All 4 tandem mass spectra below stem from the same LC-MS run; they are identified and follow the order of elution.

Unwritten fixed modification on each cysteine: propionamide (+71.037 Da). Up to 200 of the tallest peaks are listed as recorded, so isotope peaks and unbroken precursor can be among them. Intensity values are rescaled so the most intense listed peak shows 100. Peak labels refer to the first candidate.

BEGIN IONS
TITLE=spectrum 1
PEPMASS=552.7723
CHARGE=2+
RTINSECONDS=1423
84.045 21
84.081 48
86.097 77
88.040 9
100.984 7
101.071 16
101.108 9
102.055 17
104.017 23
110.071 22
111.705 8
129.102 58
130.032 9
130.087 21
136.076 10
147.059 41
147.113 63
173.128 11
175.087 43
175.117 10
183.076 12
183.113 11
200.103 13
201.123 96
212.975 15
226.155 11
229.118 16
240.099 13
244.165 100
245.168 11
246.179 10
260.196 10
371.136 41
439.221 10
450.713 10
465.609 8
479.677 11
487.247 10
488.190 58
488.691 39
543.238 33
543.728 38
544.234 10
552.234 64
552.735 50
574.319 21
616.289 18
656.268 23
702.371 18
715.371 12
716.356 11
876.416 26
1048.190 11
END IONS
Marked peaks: a2 (201.12), Imm-L/I (86.10), y1 (147.11), y1-H2O (129.10), Imm-K-NH3 (84.08), y7 (876.42), y1-NH3 (130.09), Imm-E-H2O (84.05), y5 (574.32), y6 (702.37), Imm-E (102.06), Imm-Q (101.07), b2 (229.12), y2 (246.18), Imm-K (101.11), a1 (88.04)
Suggested sequence: DLCQQEAVK, probability 0.99
PTMs: only the fixed ones; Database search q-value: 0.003

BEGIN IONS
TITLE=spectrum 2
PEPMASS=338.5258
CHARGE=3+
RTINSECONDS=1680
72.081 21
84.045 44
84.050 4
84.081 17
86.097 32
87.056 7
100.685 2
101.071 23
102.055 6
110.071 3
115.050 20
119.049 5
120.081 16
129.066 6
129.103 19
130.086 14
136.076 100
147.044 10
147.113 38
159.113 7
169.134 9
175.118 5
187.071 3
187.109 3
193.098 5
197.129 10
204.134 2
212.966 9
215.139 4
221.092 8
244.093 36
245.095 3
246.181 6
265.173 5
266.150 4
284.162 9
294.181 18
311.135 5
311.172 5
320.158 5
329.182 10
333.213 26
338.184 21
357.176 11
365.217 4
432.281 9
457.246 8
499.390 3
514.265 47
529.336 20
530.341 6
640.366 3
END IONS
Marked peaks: Imm-E-H2O (84.05), y1 (147.11), b3 (244.09), Imm-L/I (86.10), y3 (333.21), Imm-Q (101.07), Imm-V (72.08), y5 (529.34), b2 (115.05), y1-H2O (129.10), Imm-K-NH3 (84.08), y1-NH3 (130.09), b4 (357.18), a4 (329.18), y4 (432.28), int. PVS (284.16), a2 (87.06), Imm-E (102.06), y5 M+1 (530.34), y2 (246.18), y5^2+ (265.17), int. PVS-H2O (266.15), b3 M+1 (245.10), y6-NH3 (640.37)
Suggested sequence: GGEIQPVSVK, probability 0.99
PTMs: none; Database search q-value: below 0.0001

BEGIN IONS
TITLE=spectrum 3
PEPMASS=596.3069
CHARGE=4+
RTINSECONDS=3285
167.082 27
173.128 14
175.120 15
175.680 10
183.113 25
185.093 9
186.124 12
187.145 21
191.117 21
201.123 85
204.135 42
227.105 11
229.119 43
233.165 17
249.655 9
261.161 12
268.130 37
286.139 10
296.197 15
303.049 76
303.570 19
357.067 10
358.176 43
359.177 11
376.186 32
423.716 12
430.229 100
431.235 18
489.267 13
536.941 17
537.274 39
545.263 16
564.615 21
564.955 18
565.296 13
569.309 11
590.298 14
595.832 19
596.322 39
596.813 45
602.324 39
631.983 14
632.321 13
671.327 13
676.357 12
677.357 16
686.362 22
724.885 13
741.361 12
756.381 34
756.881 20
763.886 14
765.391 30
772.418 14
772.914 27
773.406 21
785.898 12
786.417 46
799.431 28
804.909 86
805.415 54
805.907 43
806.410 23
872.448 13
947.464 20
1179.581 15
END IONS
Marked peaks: y4 (430.23), y15^2+ (804.91), a2 (201.12), y15^2+ M+1 (805.42), b2 (229.12), b3-H2O (358.18), y2 (204.14), int. PST-H2O (268.13), y14^2+ (756.38), b3 (376.19), int. PS-H2O (167.08), y14^2+ M+1 (756.88), y18^2+ (947.46), y4 M+1 (431.24), y15^3+ (536.94), int. FL-CO (233.17), y5 (545.26), y7 (772.42), y18^3+ (631.98), y12^2+ (671.33), y18^3+ M+1 (632.32), b4 (489.27), int. FL (261.16), y2-H2O (186.12), int. PE (227.11), y10^2+ (569.31), b3-H2O M+1 (359.18), int. PST (286.14), int. PS (185.09)
Suggested sequence: EVFLPSTPGLGM[+15.9949]HVEVKDPEGK, probability 0.99
PTMs: oxidation on M12; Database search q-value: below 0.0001

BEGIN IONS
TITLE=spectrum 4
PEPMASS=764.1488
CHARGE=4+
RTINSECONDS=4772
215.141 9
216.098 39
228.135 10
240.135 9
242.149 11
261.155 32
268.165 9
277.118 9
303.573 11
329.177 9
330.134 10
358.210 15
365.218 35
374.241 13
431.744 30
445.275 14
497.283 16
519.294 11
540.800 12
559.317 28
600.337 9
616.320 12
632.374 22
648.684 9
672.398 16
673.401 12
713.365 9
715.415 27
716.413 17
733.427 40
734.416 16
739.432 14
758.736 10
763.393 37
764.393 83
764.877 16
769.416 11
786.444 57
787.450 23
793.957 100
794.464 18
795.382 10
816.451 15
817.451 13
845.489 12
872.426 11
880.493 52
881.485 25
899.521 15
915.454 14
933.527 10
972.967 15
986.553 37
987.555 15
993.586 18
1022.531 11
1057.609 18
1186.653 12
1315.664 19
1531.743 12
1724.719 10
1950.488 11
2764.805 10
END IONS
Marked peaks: y7 (786.44), y9 (986.55), int. VPPA (365.22), y2 (261.16), y5 (559.32), y7 M+1 (787.45), y12 (1315.66), y10 (1057.61), y6 (672.40), y9 M+1 (987.56), y8 (899.52), y4 (445.28), y3 (374.24), y14 (1531.74), y11 (1186.65), y6 M+1 (673.40), y7-NH3 (769.42), int. PPAVPG (519.29), b10 (933.53), int. PAV (268.17)
Suggested sequence: TVPPAVPGITFLSGGQSEEEASINLNAINK, probability 0.90
PTMs: none; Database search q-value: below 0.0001

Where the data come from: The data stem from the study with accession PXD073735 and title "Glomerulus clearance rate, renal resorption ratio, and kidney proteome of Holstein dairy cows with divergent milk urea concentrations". The sample derives from Bos taurus. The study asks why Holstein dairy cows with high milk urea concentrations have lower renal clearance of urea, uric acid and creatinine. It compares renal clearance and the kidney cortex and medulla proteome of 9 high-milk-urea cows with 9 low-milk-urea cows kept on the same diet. Conditions of this sample: strain: German Holstein; material: kidney cortex and medulla; medium: total mixed ration, 15% crude protein. Cleavage enzyme: trypsin. Note that the instrument was Q Exactive HF.